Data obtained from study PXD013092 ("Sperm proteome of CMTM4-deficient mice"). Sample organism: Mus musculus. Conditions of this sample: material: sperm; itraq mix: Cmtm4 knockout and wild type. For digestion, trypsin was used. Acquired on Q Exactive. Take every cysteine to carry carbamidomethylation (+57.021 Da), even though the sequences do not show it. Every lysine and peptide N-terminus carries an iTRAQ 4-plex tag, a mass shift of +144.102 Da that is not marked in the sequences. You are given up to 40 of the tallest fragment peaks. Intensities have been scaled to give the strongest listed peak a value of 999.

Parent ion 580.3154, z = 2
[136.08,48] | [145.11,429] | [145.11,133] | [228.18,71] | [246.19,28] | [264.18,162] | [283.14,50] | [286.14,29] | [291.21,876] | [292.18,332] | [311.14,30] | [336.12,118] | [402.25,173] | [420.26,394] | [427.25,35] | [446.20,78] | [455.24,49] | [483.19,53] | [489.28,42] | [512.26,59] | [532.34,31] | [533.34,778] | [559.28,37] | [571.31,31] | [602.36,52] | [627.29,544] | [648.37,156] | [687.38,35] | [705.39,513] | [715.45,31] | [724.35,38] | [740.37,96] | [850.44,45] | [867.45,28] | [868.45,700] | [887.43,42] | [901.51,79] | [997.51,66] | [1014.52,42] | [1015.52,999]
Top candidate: FYGDLEK
Reliability: 99%
Modified residues: only the fixed ones
Formula: C49[13C]6H82N10[15N]2O15
Mass error: -0.2 ppm
Share of listed intensity explained: 74%
Protein match: Calreticulin (Calr, P14211)
Residues: 56-62
Organism: Mus musculus
Observed mass: 1158.616 Da
Stretches of unproven order: none
Matched peaks:
[136.08,48] [imm Y] | [145.11,429] [intact tag] | [145.11,133] [?] | [228.18,71] [?] | [246.19,28] [?] | [264.18,162] [a1] | [283.14,50] [?] | [286.14,29] [internal GDL] | [291.21,876] [y1] | [292.18,332] [b1] | [311.14,30] [?] | [336.12,118] [internal YGD] | [402.25,173] [y2-H2O] | [420.26,394] [y2] | [427.25,35] [a2] | [446.20,78] [?] | [455.24,49] [b2] | [483.19,53] [?] | [489.28,42] [?] | [512.26,59] [b3] | [532.34,31] [?] | [533.34,778] [y3] | [559.28,37] [?] | [571.31,31] [precursor-H2O++] | [602.36,52] [?] | [627.29,544] [b4] | [648.37,156] [y4] | [687.38,35] [y5-H2O] | [705.39,513] [y5] | [715.45,31] [?] | [724.35,38] [?] | [740.37,96] [b5] | [850.44,45] [y6-H2O] | [867.45,28] [?] | [868.45,700] [y6] | [887.43,42] [?] | [901.51,79] [?] | [997.51,66] [?] | [1014.52,42] [?] | [1015.52,999] [?]